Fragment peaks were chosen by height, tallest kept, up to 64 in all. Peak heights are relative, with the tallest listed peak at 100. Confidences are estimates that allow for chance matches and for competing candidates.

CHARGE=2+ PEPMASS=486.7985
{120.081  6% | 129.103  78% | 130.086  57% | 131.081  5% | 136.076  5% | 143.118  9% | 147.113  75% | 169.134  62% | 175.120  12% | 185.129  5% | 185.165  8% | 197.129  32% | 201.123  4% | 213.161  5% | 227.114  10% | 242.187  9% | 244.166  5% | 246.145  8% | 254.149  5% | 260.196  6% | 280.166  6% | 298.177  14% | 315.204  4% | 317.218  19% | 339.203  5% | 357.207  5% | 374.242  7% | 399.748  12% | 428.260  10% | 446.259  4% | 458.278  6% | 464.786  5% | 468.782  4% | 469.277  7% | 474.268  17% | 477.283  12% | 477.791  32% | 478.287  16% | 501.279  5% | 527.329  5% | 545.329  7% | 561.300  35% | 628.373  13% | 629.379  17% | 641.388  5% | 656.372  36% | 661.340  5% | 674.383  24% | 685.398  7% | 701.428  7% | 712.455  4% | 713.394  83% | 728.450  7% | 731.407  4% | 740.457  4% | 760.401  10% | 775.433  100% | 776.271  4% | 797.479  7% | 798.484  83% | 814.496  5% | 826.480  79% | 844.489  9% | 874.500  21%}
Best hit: GTLRVEGIK
Match confidence: 0.99
Also possible: none in contention
Modified residues: none | Elemental formula: C42H77N13O13 | Error: +6.2 ppm | Share of listed intensity explained: 56% | Bond coverage: 7 of 8 | Protein: Coenzyme F420 hydrogenase subunit alpha (fruA, Q6LXG9)
Peak labels: 129.103 -> y1-H2O, 130.086 -> y1-NH3, 131.081 -> a2, 147.113 -> y1, 242.187 -> y2-H2O, 244.166 -> a3, 254.149 -> b3-H2O, 260.196 -> y2, 317.218 -> y3, 357.207 -> b7++, 428.260 -> b4, 446.259 -> y4, 458.278 -> y8++, 477.791 -> p-H2O++, 478.287 -> p-NH3++, 527.329 -> b5, 545.329 -> y5, 628.373 -> a6, 656.372 -> b6, 685.398 -> a7, 701.428 -> y6, 713.394 -> b7, 797.479 -> y7-NH3, 798.484 -> a8, 826.480 -> b8

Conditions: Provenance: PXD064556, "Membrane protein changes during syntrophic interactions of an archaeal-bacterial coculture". The study covers Nitratidesulfovibrio vulgaris str. Hildenborough and Methanococcus maripaludis S2. Recorded for this sample: treatment: monoculture; material: whole cells; medium: CCMA medium, anaerobic, 37 °C; time: stationary phase. Digestion protease: trypsin. Data were collected with HCD fragmentation on Orbitrap Exploris 480.